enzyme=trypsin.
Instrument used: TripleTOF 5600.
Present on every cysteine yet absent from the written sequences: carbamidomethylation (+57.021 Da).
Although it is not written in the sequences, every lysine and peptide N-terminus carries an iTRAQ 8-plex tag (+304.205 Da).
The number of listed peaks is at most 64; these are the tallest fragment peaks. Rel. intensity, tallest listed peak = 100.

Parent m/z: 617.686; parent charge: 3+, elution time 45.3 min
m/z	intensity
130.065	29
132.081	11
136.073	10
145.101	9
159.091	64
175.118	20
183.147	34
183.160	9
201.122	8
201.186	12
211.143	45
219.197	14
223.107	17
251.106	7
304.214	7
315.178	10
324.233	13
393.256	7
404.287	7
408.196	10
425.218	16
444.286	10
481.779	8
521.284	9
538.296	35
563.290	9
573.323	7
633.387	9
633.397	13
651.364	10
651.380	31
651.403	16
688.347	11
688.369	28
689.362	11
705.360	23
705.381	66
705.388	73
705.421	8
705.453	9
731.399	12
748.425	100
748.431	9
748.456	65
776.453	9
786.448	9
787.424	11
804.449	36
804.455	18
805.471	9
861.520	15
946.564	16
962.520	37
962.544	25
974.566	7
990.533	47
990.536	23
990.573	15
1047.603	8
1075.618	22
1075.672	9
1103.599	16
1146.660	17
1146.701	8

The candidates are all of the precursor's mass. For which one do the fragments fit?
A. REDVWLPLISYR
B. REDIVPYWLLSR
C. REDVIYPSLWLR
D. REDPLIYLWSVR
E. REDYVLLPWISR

A = REDVWLPLISYR.

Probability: 99%
Fragment ions: 136.07 immonium Y, 159.09 immonium W, 175.12 y1, 425.22 y3, 538.30 y4, 573.32 b2-NH3, 651.38 y5, 688.35 b3-NH3, 705.38 b3, 731.40 y6-NH3, 748.43 y6, 776.45 a4, 786.45 b4-H2O, 787.42 b4-NH3, 804.45 b4, 861.52 y7, 990.53 b5, 1047.60 y8, 1075.62 a6, 1103.60 b6, 1146.66 y9